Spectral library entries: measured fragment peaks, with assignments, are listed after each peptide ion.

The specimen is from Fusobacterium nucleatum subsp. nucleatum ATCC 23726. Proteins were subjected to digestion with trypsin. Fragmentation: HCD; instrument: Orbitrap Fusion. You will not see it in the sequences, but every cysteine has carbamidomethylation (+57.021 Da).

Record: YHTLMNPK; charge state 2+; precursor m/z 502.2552
mass=110.0713;height=472 (imm(H))
mass=120.0808;height=88
mass=129.1023;height=685 (y1-H2O+)
mass=130.0863;height=271 (y1-NH3+)
mass=136.0757;height=221 (imm(Y))
mass=143.1179;height=260
mass=147.1129;height=928 (y1+)
mass=157.0609;height=49
mass=157.1337;height=215
mass=166.0612;height=250
mass=171.1129;height=50
mass=173.1285;height=104
mass=173.4488;height=43
mass=183.0554;height=41
mass=185.1286;height=304
mass=185.1650;height=58
mass=187.1441;height=64
mass=197.1287;height=56
mass=199.1807;height=76
mass=215.1393;height=431
mass=226.1552;height=160 (y2-H2O+)
mass=227.1758;height=55
mass=228.1134;height=196
mass=239.1143;height=132
mass=240.1347;height=44
mass=242.1502;height=949
mass=242.1867;height=135
mass=243.1342;height=589
mass=244.1658;height=657 (y2+)
mass=246.0910;height=79
mass=258.1452;height=142
mass=260.1972;height=1000
mass=261.1562;height=70
mass=273.1349;height=279 (a2+)
mass=276.1557;height=140
mass=284.1034;height=344
mass=296.1606;height=49
mass=301.1299;height=826 (b2+)
mass=313.1874;height=63
mass=317.2188;height=556
mass=327.2394;height=463
mass=340.1404;height=50
mass=341.1824;height=135 (y3-NH3+)
mass=346.1802;height=49 (int. TLM)
mass=355.2345;height=121
mass=356.2182;height=54
mass=358.2091;height=183 (y3+)
mass=371.2295;height=157
mass=384.1669;height=64 (b3-H2O+)
mass=389.2400;height=148
mass=402.1777;height=101 (b3+)
mass=411.7188;height=289 (y7-H2O++)
mass=420.7243;height=131 (y7++)
mass=430.3029;height=126
mass=460.2235;height=48 (int. TLMN)
mass=466.3029;height=118
mass=472.2225;height=61 (y4-NH3+)
mass=484.3151;height=41
mass=489.2496;height=98 (y4+)
mass=579.2713;height=94
mass=597.2822;height=64
mass=602.3337;height=140 (y5+)
mass=703.3813;height=355 (y6+)
mass=713.3651;height=78
Posterior probability: 0.99

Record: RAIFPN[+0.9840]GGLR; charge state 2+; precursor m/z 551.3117
mass=120.0808;height=755 (imm(F))
mass=129.1024;height=1000
mass=130.0864;height=218
mass=136.0758;height=295
mass=143.0816;height=99
mass=147.1129;height=380
mass=157.1085;height=74 (y1-H2O+)
mass=158.0926;height=112 (y1-NH3+)
mass=159.0766;height=123
mass=159.0918;height=108
mass=169.0973;height=78
mass=171.0766;height=97
mass=171.1130;height=75
mass=175.1191;height=292 (y1+)
mass=183.1243;height=72
mass=186.0915;height=101
mass=187.0716;height=112
mass=187.1080;height=429
mass=187.1443;height=104
mass=189.0872;height=106
mass=201.1237;height=73
mass=204.1346;height=160
mass=215.1029;height=169
mass=215.1143;height=77
mass=215.1394;height=74
mass=216.1345;height=130
mass=219.0802;height=76
mass=219.1495;height=95
mass=231.1132;height=531
mass=240.1347;height=71
mass=244.0932;height=110
mass=249.1239;height=441
mass=258.1453;height=230
mass=259.1082;height=122
mass=276.1559;height=198
mass=300.1349;height=141
mass=303.2032;height=112
mass=313.1877;height=76
mass=330.1663;height=86
mass=373.2089;height=286
mass=402.2466;height=586 (y4+)
mass=407.1967;height=217
mass=411.1670;height=112
mass=417.1986;height=111
mass=429.1777;height=77
mass=432.2460;height=80
mass=436.2309;height=640
mass=445.2776;height=133
mass=488.2989;height=117 (b4+)
mass=522.2237;height=280
mass=542.7999;height=249 (prec-NH3++)
mass=558.3618;height=146
mass=614.3264;height=109 (y6+)
mass=635.3077;height=193
mass=683.3529;height=86 (b6-NH3+)
mass=700.3790;height=332 (b6+)
mass=721.4251;height=78
mass=736.3558;height=105
mass=761.3952;height=74 (y7+)
mass=814.4222;height=99 (b8+)
mass=823.3873;height=167
mass=884.4881;height=89
mass=899.5107;height=102
mass=945.5161;height=107 (y9+)
Posterior probability: 0.99

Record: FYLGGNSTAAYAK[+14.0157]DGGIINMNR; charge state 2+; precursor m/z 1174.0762
mass=173.4529;height=147
mass=175.1192;height=279 (y1+)
mass=197.1289;height=115
mass=199.1809;height=92
mass=215.1395;height=99
mass=228.1346;height=87 (int. IN)
mass=243.1346;height=82
mass=249.1603;height=74
mass=260.1975;height=72
mass=272.1360;height=72 (y2-NH3+)
mass=283.1447;height=622 (a2+)
mass=289.1624;height=71 (y2+)
mass=306.1599;height=94
mass=311.1397;height=399 (b2+)
mass=342.1780;height=75 (int. LGGN)
mass=363.1347;height=84
mass=420.2032;height=136 (y3+)
mass=455.2287;height=74
mass=517.2202;height=77 (y4-NH3+)
mass=534.2463;height=214 (y4+)
mass=579.3258;height=63
mass=647.3300;height=159 (y5+)
mass=718.8693;height=63 (y13++)
mass=719.3674;height=73 (y13++ M+1)
mass=797.4521;height=173
mass=797.9547;height=189
mass=804.9133;height=74 (y15++)
mass=817.4342;height=65 (y7+)
mass=847.4553;height=285
mass=848.9299;height=78
mass=861.4311;height=156
mass=864.4114;height=62
mass=874.4573;height=1000 (y8+)
mass=905.5129;height=98
mass=933.9611;height=82 (y18++)
mass=962.4695;height=184 (y19++)
mass=989.4837;height=359 (y9+)
mass=991.5825;height=91
mass=999.4996;height=61
mass=1019.0126;height=186 (y20++)
mass=1100.5430;height=76 (y21++)
mass=1131.5928;height=308 (y10+)
mass=1157.5669;height=100
mass=1160.5166;height=117
mass=1165.5681;height=149 (prec-NH3++)
mass=1202.6295;height=400 (y11+)
mass=1212.6602;height=70
mass=1257.6776;height=75
mass=1301.6853;height=94
mass=1359.7640;height=179
mass=1365.6926;height=330 (y12+)
mass=1436.7279;height=249 (y13+)
mass=1473.7002;height=109 (b14+)
mass=1474.6843;height=99
mass=1490.7374;height=61 (y14-NH3+)
mass=1498.7867;height=226
mass=1499.7916;height=326
mass=1507.7668;height=230 (y14+)
mass=1520.7473;height=169
mass=1608.8138;height=108 (y15+)
mass=1671.7727;height=137
mass=1695.8479;height=73 (y16+)
mass=1696.8464;height=91 (y16+ M+1)
mass=1923.9246;height=76 (y19+)
Posterior probability: 0.90